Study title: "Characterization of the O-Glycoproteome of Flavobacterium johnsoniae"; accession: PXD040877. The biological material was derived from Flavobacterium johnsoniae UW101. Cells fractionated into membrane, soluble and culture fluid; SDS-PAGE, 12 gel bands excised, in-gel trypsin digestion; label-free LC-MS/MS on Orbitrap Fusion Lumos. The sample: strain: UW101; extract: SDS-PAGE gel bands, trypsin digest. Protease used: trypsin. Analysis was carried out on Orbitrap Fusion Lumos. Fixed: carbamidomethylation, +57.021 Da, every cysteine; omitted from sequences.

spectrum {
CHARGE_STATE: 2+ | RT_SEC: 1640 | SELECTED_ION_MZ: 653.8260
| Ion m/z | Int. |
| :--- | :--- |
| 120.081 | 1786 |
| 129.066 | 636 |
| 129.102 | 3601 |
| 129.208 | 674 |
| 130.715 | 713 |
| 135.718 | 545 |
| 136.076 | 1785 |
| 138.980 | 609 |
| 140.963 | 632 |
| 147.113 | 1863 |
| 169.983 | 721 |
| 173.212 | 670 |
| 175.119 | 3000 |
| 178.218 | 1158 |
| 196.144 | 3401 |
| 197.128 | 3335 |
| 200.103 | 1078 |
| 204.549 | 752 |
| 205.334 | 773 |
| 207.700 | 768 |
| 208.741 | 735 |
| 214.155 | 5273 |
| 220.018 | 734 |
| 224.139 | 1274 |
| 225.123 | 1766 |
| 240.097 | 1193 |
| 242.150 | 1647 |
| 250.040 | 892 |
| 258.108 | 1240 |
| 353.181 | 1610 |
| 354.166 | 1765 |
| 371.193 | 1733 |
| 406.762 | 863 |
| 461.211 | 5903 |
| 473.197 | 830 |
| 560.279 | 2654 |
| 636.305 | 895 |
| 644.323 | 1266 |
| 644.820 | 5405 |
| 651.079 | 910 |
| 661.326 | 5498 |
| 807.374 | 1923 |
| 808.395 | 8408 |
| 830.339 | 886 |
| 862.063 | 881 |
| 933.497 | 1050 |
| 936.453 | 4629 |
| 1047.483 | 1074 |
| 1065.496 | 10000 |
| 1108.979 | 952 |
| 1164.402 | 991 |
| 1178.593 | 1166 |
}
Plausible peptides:
1) QIEQFTVGNDR, very high, 99%
Modifications: none | Error: +4.7 ppm | Share of listed intensity explained: 63% | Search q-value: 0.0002 | From protein: Argininosuccinate lyase (argH, A5FED6) | Residues: 13-23 | Stretches of unproven order: Q1-I2, G8-D10
Matched peaks: y9 (1065.496), y7 (808.395), y4 (461.211), y6 (661.326), precursor-H2O 2+ (644.820), a2 (214.155), y8 (936.453), y1 (175.119), y5 (560.279), F immonium (120.081), b2-NH3 (225.123), b3-NH3 (354.166), b3 (371.193), b2 (242.150), b3-H2O (353.181), b2-H2O (224.139), int EQ (258.108), int EQ-H2O (240.097), y9-H2O (1047.483)